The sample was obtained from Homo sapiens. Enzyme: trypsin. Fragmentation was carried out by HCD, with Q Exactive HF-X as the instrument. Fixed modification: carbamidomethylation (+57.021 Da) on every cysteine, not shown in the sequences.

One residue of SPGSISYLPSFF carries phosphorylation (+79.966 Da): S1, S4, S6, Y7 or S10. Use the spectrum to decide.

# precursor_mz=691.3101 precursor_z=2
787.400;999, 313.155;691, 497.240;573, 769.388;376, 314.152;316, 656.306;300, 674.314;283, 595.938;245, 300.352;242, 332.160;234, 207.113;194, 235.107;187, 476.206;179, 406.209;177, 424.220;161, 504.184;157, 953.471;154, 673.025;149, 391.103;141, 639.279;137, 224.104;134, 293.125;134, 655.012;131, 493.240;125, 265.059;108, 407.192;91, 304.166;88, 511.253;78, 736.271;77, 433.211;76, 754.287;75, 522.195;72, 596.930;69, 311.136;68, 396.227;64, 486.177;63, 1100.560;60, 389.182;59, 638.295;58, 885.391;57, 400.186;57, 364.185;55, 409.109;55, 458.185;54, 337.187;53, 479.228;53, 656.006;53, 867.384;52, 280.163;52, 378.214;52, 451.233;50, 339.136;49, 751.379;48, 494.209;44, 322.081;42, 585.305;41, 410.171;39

With the modification at S1, the peptide reads S[Phospho]PGSISYLPSFF. S1 fits b2 at 265.059 and b3 at 322.081; the alternative, S4, fails to. Take b2 at 265.059, b4 at 409.109 and b5 at 522.195: this evidence fits S1 and not S6. Ion(s) b2 at 265.059, b4 at 409.109 and b5 at 522.195: match for S1, no match for Y7.

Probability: 98%
Peak identities: 787.40 (b8-H3PO4), 313.16 (y2), 497.24 (y4), 314.15 (internal PSF-H2O), 674.31 (b7-H3PO4), 332.16 (internal PSF), 207.11 (internal SF-CO), 235.11 (internal SF), 424.22 (b5-H3PO4), 504.18 (b5-H2O), 391.10 (b4-H2O), 224.10 (b3-H3PO4), 265.06 (b2), 511.25 (b6-H3PO4), 754.29 (b7-H2O), 522.20 (b5), 311.14 (b4-H3PO4), 885.39 (b8), 400.19 (y3), 364.19 (internal ISY), 409.11 (b4), 479.23 (y4-H2O), 322.08 (b3)